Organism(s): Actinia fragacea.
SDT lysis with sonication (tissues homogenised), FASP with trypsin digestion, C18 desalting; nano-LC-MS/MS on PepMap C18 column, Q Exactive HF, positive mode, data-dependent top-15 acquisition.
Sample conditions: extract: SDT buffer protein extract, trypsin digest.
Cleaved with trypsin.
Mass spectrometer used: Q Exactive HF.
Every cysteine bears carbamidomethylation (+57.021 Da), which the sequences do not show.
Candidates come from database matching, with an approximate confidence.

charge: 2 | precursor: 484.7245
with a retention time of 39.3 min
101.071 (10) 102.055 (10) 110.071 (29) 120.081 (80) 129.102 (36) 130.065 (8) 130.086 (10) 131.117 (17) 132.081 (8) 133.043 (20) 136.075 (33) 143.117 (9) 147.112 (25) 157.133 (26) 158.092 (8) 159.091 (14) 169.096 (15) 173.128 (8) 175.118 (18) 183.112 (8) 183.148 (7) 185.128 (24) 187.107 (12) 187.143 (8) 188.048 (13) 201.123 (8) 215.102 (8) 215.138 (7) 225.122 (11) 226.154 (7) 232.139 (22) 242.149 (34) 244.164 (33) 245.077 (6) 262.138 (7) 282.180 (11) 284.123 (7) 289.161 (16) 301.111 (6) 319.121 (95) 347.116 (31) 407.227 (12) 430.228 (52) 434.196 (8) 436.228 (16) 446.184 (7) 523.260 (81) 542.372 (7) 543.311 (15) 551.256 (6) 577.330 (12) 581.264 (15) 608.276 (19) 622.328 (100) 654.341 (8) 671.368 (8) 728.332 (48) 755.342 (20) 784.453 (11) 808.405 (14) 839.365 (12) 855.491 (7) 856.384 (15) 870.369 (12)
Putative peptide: CWVSGFGR
Confidence: very strong
Theoretical neutral mass: 967.4334 Da | Share of listed intensity explained: 42% | Bond coverage: 6 of 7 | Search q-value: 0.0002 | Observed mass: 967.434 Da | Termini: one end was not made by the enzyme
Ion assignments: 120.081: Imm-F, 133.043: a1, 158.092: y1-NH3, 159.091: Imm-W, 169.096: int. VS-H2O, 175.118: y1, 187.107: int. VS, 232.139: y2, 319.121: a2, 347.116: b2, 436.228: y4, 446.184: b3, 523.260: y5, 622.328: y6, 808.405: y7